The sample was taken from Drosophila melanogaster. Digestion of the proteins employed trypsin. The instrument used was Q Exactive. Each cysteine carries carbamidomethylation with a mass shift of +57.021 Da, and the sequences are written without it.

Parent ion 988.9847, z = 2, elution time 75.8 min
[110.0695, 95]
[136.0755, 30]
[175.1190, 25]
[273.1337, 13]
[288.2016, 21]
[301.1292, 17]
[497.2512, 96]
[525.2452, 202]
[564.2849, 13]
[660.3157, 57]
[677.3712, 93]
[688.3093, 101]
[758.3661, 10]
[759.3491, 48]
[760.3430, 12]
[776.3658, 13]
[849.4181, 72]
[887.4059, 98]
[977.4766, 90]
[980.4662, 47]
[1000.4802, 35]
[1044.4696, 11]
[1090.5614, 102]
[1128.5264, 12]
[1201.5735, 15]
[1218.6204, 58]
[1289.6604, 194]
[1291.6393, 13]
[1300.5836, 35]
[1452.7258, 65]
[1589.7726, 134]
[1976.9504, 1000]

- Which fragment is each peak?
  175.1190 = y1, 564.2849 = y4, 677.3712 = y5, 849.4181 = y7, 977.4766 = y8, 1090.5614 = y9, 1218.6204 = y10, 1289.6604 = y11, 1452.7258 = y12, 1589.7726 = y13, 525.2452 = b4, 688.3093 = b5, 759.3491 = b6, 887.4059 = b7, 1000.4802 = b8, 1128.5264 = b9, 1300.5836 = b11, 1201.5735 = y10-NH3, 497.2512 = a4, 660.3157 = a5, 980.4662 = precursor-NH3^2, 1976.9504 = precursor, 273.1337 = YH-CO internal, 301.1292 = YH internal, 110.0695 = imm. H, 136.0755 = imm. Y

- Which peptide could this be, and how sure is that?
  * (pyro)-QIYHYAQLQGDLNFQR	almost certain

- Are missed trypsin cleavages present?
  It has none.